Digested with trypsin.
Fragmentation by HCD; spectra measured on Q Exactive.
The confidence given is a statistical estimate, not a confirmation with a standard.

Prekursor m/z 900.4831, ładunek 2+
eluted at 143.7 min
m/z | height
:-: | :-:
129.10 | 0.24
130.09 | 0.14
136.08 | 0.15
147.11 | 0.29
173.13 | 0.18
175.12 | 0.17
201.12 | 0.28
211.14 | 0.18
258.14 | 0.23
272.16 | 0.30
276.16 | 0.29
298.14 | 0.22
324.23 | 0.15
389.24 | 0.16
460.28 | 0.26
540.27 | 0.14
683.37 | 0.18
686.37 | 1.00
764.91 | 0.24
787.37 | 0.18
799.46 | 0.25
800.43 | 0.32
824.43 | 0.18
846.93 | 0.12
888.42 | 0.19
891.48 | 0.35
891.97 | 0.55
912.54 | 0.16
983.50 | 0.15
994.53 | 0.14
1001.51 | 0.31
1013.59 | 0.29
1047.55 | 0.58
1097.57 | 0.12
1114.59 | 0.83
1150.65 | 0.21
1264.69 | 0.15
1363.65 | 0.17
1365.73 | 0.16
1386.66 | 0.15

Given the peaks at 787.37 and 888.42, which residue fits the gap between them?
The two peaks differ by 101.05; this matches threonine (T), residue mass 101.05.

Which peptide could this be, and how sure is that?
ALSYTNHTLLPEALEK - 0.99

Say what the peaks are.
y1 147.11, y2 276.16, y3 389.24, y4 460.28, y6 686.37, y7 799.46, y8 912.54, y9 1013.59, y10 1150.65, y11 1264.69, y12 1365.73, y12(2+) 683.37, y13(2+) 764.91, b3 272.16, b7 787.37, b8 888.42, b9 1001.51, b10 1114.59, y1-H2O 129.10, y1-NH3 130.09, y2-H2O 258.14, b9-H2O 983.50, b10-NH3 1097.57, prec-H2O(2+) 891.48, prec-NH3(2+) 891.97, internal-LS-CO 173.13, internal-LS 201.12, internal-LP 211.14, internal-PEA 298.14, internal-LLP 324.23, internal-PEALE 540.27, imm(Y) 136.08